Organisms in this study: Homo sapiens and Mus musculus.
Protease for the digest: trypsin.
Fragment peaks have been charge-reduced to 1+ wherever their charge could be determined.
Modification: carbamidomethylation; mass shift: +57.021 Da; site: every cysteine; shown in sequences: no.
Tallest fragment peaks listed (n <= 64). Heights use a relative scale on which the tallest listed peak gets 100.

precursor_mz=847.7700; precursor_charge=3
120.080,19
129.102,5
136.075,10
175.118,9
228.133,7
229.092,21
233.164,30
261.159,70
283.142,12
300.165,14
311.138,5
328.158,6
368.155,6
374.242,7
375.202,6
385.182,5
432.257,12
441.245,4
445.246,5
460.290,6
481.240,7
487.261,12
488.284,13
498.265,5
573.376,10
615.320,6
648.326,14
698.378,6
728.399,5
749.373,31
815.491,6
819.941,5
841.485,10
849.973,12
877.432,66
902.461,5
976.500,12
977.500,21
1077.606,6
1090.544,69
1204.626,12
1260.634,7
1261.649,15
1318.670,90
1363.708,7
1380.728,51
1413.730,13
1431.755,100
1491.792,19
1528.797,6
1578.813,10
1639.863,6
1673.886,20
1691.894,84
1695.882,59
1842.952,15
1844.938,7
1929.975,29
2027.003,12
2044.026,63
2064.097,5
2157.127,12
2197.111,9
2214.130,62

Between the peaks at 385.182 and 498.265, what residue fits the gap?
A gap of 113.083 fits leucine or isoleucine (L/I), residue mass 113.084.

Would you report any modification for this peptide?
None to report.

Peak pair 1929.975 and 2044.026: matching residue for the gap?
The spacing comes out at 114.051. That corresponds to asparagine (N), residue mass 114.043.

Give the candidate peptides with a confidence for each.
  GGNVGINSFGFGGSNVHVILQPNTR (99%)

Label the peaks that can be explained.
175.12 (y_1 +R) | 487.26 (y_4 +PNT) | 615.32 (y_5 +Q) | 728.40 (y_6 +L) | 841.49 (y_7 +I) | 1077.61 (y_9 +HV) | 1491.79 (y_14) | 819.94 (y_15++ +F) | 1695.88 (y_16 +G) | 1842.95 (y_17 +F) | 1929.98 (y_18 +S) | 2044.03 (y_19 +N) | 2157.13 (y_20 +I) | 2214.13 (y_21 +G) | 229.09 (b_3 +GGN) | 328.16 (b_4 +V) | 385.18 (b_5 +G) | 498.27 (b_6 +I) | 2027.00 (y_19-NH3) | 2197.11 (y_21-NH3) | 311.14 (b_4-NH3) | 368.16 (b_5-NH3) | 481.24 (b_6-NH3) | 300.17 (a_4) | 120.08 (F immonium)

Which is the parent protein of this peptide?
Fatty acid synthase (Fasn, P19096, Mus musculus), residues 385 to 409.

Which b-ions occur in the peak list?
b3, b4, b5 and b6.